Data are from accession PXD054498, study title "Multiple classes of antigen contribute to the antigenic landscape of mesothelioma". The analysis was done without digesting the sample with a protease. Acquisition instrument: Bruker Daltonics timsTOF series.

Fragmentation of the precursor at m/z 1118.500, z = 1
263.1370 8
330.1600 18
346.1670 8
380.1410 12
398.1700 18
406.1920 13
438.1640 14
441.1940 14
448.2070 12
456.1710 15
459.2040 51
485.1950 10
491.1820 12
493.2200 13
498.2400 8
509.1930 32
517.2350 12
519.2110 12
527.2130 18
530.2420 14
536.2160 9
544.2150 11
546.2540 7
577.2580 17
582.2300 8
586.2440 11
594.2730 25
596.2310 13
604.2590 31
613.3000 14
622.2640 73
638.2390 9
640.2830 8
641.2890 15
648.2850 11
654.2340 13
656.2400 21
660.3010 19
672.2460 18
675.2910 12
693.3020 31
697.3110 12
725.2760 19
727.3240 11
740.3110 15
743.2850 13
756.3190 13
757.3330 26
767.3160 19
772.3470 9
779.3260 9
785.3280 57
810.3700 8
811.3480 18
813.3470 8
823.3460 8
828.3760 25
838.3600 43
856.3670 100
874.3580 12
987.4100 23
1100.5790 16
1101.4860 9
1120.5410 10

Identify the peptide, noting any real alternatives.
{"SEIEYYAML": "very strong, 99%"}

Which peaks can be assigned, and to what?
263.1370: y2, 660.3010: y5, 330.1600: b3, 459.2040: b4, 622.2640: b5, 785.3280: b6, 856.3670: b7, 987.4100: b8, 441.1940: b4-H2O, 604.2590: b5-H2O, 767.3160: b6-H2O, 838.3600: b7-H2O, 594.2730: a5, 757.3330: a6, 828.3760: a7, 1101.4860: precursor-NH3, 398.1700: internal YYA, 406.1920: internal IEY, 438.1640: internal EYY-H2O, 456.1710: internal EYY, 527.2130: internal EYYA

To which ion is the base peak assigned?
Ion: b7. m/z: 856.3670. Corresponds to the first 7 residues (SEIEYYA), charge 1+.

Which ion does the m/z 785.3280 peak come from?
The ion at m/z 785.3280 is b6, corresponding to the first 6 residues (SEIEYY), charge 1+.

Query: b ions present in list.
b3, b4, b5, b6, b7 and b8.

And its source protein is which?
Large ribosomal subunit protein eL30 (RPL30, P62888), residues 58 to 66.